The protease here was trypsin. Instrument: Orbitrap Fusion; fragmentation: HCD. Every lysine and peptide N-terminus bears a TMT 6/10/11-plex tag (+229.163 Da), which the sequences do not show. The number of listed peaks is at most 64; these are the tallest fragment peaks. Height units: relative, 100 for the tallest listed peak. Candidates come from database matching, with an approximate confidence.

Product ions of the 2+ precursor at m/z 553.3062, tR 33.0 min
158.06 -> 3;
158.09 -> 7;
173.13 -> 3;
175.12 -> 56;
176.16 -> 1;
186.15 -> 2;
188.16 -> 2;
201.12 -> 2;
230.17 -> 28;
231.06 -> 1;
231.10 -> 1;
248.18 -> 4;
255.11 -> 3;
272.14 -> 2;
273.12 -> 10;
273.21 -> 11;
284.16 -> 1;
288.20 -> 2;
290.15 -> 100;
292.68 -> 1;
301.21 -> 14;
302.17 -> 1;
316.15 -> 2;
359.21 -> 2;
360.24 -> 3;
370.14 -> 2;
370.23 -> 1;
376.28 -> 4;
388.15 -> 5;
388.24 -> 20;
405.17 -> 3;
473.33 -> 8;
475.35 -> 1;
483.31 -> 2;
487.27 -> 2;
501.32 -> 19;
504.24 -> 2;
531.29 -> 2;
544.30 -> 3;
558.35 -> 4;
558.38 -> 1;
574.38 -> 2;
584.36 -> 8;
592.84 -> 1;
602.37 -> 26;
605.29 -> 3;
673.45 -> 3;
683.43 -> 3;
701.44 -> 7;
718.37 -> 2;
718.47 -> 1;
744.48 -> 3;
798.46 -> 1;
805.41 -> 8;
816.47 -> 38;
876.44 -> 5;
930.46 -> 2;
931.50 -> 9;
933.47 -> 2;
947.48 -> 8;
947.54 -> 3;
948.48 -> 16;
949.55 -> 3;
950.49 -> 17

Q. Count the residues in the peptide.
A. 8 residues.

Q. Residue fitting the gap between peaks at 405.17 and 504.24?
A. The difference is 99.07, which corresponds to valine (V), residue mass 99.07.

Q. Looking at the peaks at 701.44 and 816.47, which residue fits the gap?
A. Gap: 115.03 | Match: aspartate (D) | Residue mass: 115.03

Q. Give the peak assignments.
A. 175.12 y1; 290.15 y2; 405.17 y3; 504.24 y4; 605.29 y5; 718.37 y6; 805.41 y7; 301.21 b1; 388.24 b2; 501.32 b3; 602.37 b4; 701.44 b5; 816.47 b6; 931.50 b7; 158.09 y1-NH3; 272.14 y2-H2O; 273.12 y2-NH3; 388.15 y3-NH3; 370.23 b2-H2O; 483.31 b3-H2O; 584.36 b4-H2O; 683.43 b5-H2O; 798.46 b6-H2O; 273.21 a1; 360.24 a2; 473.33 a3; 574.38 a4; 673.45 a5; 544.30 precursor-H2O++; 173.13 int(SI-CO); 201.12 int(SI); 231.06 int(DD); 284.16 int(SIT-H2O); 302.17 int(SIT); 316.15 int(TVD); 230.17 cleaved tag

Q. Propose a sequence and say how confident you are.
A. ASITVDDR (confidence 99%)